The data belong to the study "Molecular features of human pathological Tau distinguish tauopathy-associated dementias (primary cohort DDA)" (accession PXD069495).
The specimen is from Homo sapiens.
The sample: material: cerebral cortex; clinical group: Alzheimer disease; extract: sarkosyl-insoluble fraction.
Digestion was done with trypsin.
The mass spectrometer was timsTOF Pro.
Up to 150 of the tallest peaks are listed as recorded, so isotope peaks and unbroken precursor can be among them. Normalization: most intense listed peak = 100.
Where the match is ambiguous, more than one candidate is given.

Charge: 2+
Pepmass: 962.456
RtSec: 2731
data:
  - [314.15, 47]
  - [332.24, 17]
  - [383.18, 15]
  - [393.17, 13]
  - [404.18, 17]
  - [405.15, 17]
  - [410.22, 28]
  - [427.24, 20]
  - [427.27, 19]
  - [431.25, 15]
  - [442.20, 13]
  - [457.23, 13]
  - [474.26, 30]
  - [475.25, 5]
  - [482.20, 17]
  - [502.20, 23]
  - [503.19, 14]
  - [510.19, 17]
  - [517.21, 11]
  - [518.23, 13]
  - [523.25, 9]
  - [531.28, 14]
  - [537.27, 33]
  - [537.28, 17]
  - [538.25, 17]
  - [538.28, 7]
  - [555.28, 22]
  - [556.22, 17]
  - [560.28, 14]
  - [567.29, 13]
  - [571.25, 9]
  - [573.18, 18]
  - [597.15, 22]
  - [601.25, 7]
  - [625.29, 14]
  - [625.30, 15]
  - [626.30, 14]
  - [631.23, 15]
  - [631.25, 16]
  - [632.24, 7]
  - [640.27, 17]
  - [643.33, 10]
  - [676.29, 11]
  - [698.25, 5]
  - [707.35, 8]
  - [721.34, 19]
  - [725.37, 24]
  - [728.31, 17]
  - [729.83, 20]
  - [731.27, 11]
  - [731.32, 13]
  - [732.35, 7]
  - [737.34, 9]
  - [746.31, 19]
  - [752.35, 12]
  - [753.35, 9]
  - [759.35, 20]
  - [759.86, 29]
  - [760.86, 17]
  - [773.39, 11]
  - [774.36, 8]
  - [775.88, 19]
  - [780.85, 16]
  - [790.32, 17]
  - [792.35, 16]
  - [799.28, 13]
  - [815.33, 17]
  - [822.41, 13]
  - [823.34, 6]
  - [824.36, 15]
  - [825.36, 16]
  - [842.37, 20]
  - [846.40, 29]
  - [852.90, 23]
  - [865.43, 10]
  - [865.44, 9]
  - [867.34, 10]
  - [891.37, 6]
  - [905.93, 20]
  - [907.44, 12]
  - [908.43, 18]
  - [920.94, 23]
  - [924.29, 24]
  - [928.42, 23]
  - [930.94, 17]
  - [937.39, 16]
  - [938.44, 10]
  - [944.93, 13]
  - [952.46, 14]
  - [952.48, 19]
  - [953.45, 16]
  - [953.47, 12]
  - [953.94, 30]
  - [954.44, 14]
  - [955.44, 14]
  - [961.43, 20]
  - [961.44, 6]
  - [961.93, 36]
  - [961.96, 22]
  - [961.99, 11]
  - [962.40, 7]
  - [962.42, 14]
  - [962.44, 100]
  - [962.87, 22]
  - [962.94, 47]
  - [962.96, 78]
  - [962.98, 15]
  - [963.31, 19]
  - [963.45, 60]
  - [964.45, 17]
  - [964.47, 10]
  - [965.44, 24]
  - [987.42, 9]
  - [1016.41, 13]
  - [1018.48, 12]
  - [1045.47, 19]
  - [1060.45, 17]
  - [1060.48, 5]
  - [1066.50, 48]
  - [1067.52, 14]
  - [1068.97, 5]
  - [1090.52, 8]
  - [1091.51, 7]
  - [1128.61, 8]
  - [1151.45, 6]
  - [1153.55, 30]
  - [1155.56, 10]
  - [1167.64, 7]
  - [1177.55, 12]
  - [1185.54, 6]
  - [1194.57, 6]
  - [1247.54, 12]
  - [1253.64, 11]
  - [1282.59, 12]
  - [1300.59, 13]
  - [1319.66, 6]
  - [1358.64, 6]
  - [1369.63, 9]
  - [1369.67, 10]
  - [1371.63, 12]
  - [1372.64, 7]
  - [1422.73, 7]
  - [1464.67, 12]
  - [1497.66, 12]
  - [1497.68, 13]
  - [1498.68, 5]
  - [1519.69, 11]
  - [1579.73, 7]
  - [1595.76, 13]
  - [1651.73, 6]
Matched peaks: 537.27 (y4), 752.35 (y6 +QS), 865.43 (y7 +L), 952.48 (y8 +S), 1066.50 (y9 +N), 1153.55 (y10 +S), 1282.59 (y11 +E), 1369.63 (y12 +S), 1497.68 (y13 +Q), 314.15 (b3 +NAQ), 427.24 (b4 +L), 555.28 (b5 +Q), 1300.59 (b12), 537.28 (b5-H2O), 538.25 (b5-NH3), 625.29 (b6-NH3), 953.45 (precursor-H2O(2+)), 953.94 (precursor-NH3(2+)), 538.28 (y4+i), 753.35 (y6+i), 954.44 (precursor-NH3(2+)+i), 1498.68 (y13+i)
Proposed peptides:
- NAQLQSESNSLQSQFDK (0.99)
Modified residues: none; Formula: C79H126N24O32; Intensity explained: 17%; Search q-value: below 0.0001; Source protein: Coiled-coil domain-containing protein 186 (CCDC186, Q7Z3E2); Species: Homo sapiens; Precursor neutral mass: 1922.897 Da; Residues the ladder does not order: N1-Q3, Q14-K17